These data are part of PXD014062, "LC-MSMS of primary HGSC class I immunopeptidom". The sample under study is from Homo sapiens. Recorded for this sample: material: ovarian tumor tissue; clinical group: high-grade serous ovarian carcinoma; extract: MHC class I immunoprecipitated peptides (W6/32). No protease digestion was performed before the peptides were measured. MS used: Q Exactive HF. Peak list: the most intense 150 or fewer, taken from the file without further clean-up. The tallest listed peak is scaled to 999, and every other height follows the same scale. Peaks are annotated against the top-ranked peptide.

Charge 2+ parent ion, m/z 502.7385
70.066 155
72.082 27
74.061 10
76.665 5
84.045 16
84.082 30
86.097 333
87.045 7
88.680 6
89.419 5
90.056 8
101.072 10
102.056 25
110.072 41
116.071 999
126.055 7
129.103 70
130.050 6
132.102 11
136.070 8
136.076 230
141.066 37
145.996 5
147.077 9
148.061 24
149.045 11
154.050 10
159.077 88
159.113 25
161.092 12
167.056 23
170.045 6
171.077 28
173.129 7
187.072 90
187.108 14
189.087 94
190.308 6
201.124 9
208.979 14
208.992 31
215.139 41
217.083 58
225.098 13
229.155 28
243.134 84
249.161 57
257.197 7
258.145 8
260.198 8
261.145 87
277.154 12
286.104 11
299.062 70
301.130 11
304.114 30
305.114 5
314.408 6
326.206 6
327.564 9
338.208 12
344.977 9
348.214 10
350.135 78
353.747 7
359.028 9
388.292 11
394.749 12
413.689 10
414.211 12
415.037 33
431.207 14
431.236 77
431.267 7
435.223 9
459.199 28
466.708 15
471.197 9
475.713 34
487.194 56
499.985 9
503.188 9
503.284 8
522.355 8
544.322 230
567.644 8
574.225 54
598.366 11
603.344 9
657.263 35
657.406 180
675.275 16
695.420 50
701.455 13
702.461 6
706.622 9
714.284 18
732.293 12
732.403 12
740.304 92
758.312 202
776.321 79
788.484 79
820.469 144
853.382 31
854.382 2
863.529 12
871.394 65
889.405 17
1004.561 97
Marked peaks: y1 (116.071), y2 (229.155), b2 (187.072), b3 (350.135), b4 (487.194), b5 (574.225), b6 (675.275), b7 (776.321), b8 (889.405), b6-H2O (657.263), b7-H2O (758.312), b8-H2O (871.394), a2 (159.077), a4 (459.199), internal ST-CO (161.092), internal ST-H2O (171.077), internal ST (189.087), internal TL (215.139), internal HS (225.098), internal YH (301.130), P immonium (70.066), T immonium (74.061), E-H2O immonium (84.045), L/I immonium (86.097), E immonium (102.056), H immonium (110.072), Y immonium (136.076)
Potential peptides:
* GEYHSTTLP - 0.99
Molecular formula: C44H65N11O16
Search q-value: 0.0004
Species: Homo sapiens
Residues whose order the peaks leave open: G1-E2